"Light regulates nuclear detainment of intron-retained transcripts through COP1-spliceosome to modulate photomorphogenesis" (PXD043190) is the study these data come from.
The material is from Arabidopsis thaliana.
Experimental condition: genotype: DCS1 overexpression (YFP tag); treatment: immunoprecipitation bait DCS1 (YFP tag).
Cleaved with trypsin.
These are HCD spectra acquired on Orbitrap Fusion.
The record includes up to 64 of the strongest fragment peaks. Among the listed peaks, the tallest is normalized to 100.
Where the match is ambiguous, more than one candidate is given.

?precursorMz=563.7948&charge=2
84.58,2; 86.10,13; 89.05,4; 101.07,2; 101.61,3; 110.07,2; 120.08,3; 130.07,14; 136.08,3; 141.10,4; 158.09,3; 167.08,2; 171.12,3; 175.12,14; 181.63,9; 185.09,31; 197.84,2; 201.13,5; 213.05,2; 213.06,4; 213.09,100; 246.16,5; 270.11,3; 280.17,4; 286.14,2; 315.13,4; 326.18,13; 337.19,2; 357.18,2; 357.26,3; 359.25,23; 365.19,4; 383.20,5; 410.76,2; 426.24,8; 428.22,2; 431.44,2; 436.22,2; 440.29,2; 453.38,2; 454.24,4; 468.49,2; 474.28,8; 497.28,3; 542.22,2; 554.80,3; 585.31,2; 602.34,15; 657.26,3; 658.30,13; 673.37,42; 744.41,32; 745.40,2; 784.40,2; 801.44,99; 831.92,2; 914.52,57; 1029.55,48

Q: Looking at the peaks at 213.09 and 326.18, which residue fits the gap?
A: The gap is 113.09, which matches leucine or isoleucine (L/I), residue mass 113.08.

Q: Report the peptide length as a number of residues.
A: Length: 11 residues.

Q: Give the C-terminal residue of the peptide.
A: Arginine, i.e. R.

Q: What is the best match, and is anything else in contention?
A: PDLGAAQDLAR
Confidence in the match: confident
Other candidates: none found

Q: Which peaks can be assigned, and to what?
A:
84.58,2 ?; 86.10,13 imm L/I; 89.05,4 ?; 101.07,2 imm Q; 101.61,3 ?; 110.07,2 ?; 120.08,3 ?; 130.07,14 ?; 136.08,3 ?; 141.10,4 ?; 158.09,3 y1-NH3; 167.08,2 ?; 171.12,3 int. LG; 175.12,14 y1; 181.63,9 ?; 185.09,31 a2; 197.84,2 ?; 201.13,5 ?; 213.05,2 ?; 213.06,4 ?; 213.09,100 b2; 246.16,5 y2; 270.11,3 ?; 280.17,4 ?; 286.14,2 int. DLG; 315.13,4 int. AQD; 326.18,13 b3; 337.19,2 y6++; 357.18,2 int. QDL; 357.26,3 ?; 359.25,23 y3; 365.19,4 b4-H2O; 383.20,5 b4; 410.76,2 ?; 426.24,8 a5; 428.22,2 int. AQDL; 431.44,2 ?; 436.22,2 b5-H2O; 440.29,2 ?; 453.38,2 ?; 454.24,4 b5; 468.49,2 ?; 474.28,8 y4; 497.28,3 ?; 542.22,2 ?; 554.80,3 prec-H2O++; 585.31,2 y5-NH3; 602.34,15 y5; 657.26,3 ?; 658.30,13 ?; 673.37,42 y6; 744.41,32 y7; 745.40,2 ?; 784.40,2 y8-NH3; 801.44,99 y8; 831.92,2 ?; 914.52,57 y9; 1029.55,48 y10

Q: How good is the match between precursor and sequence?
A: The m/z should be 563.7962 in theory, so the error is -2.5 ppm.

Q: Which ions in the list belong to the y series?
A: y1, y2, y3, y4, y5, y6, y7, y8, y9 and y10.

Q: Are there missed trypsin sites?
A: There are none.

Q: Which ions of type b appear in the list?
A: b2, b3, b4 and b5.